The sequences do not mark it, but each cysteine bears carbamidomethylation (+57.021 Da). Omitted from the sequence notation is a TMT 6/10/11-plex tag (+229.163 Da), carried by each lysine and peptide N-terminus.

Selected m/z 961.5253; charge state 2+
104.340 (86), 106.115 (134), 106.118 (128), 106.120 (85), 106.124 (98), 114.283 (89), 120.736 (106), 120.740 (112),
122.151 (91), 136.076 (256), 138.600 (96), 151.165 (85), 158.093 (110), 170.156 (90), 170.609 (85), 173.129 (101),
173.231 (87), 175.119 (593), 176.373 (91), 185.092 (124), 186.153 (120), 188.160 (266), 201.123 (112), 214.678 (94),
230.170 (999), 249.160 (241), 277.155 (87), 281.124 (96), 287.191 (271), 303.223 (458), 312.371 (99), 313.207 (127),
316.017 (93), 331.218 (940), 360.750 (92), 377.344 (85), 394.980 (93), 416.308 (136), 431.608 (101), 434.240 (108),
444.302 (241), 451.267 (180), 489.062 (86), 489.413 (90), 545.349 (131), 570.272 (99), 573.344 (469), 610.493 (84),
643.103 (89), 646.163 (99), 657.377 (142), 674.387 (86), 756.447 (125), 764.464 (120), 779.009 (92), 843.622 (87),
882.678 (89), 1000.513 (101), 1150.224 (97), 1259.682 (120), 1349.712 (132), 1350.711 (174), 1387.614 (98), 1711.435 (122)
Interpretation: TLEPSNTGESIIYLR [85%] / another sequence or form [15%]
Elemental formula: C82[13C]4H141N20[15N]O28
Mass error: +0.1 ppm
Protein's organism: Drosophila melanogaster
Measured neutral mass: 1921.036 Da
Stretches of unproven order: P4-E9, S10-I12, Y13-L14
Assignments: 136.076 imm Y, 158.093 y(1)-NH3+, 175.119 y(1)+, 230.170 cleaved tag, 303.223 a(1)+, 331.218 b(1)+, 416.308 a(2)+, 434.240 y(3)-NH3+, 444.302 b(2)+, 451.267 y(3)+, 545.349 a(3)+, 573.344 b(3)+, 764.464 y(6)+, 1349.712 y(12)+, 1350.711 y(12)+ iso1

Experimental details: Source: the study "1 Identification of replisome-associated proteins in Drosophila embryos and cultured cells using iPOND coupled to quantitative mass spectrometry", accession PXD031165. The sample was taken from Drosophila melanogaster. Conditions of this sample: material: whole embryos; time: 3-5 h after egg laying (post-MZT); extract: iPOND streptavidin pull-down of EdU-labelled nascent chromatin; multiplexed conditions: EdU pulse and thymidine chase replicates. Protease used: trypsin. The peptide ions were fragmented by HCD.